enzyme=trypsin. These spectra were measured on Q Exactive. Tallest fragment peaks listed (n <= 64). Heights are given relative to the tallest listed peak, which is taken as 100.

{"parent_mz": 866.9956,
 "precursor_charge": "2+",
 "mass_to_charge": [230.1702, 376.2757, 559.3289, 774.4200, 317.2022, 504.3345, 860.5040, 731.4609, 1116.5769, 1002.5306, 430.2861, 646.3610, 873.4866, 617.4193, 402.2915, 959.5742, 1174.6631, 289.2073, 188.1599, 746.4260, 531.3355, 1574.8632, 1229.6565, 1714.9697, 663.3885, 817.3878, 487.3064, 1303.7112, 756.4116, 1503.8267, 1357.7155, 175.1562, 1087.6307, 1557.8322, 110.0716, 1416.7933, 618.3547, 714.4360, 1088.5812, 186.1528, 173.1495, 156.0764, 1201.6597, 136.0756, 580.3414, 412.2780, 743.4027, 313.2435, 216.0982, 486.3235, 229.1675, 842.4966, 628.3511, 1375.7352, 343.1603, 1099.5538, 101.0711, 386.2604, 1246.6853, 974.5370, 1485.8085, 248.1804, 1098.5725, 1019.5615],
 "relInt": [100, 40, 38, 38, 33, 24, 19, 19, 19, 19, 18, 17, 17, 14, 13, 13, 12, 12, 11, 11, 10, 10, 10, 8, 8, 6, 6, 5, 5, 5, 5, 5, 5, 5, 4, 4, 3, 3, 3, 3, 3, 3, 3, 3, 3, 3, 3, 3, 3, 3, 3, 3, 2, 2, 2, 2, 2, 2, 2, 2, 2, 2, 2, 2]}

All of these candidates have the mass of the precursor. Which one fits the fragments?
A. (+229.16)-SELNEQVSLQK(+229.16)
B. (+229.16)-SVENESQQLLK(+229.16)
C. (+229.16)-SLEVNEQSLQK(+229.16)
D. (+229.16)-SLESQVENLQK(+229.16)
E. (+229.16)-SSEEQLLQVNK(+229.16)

It's D: (+229.16)-SLESQVENLQK(+229.16).

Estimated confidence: almost certain
Annotated peaks: Imm-Q 101.07, int(SQ) 216.10, tag ion 230.17, a1 289.21, b1 317.20, int(VEN) 343.16, y1 376.28, a2 402.29, b2-H2O 412.28, b2 430.29, y2-H2O 486.32, y2-NH3 487.31, y2 504.33, a3 531.34, b3 559.33, y3 617.42, b4-H2O 628.35, b4 646.36, y4-NH3 714.44, y4 731.46, a5 746.43, b5-H2O 756.41, b5 774.42, y5-H2O 842.50, y5 860.50, b6 873.49, y6 959.57, a7 974.54, b7 1002.53, y7 1087.63, a8 1088.58, b8-H2O 1098.57, b8-NH3 1099.55, b8 1116.58, y8 1174.66, a9 1201.66, b9 1229.66, y9 1303.71, b10 1357.72, y10 1416.79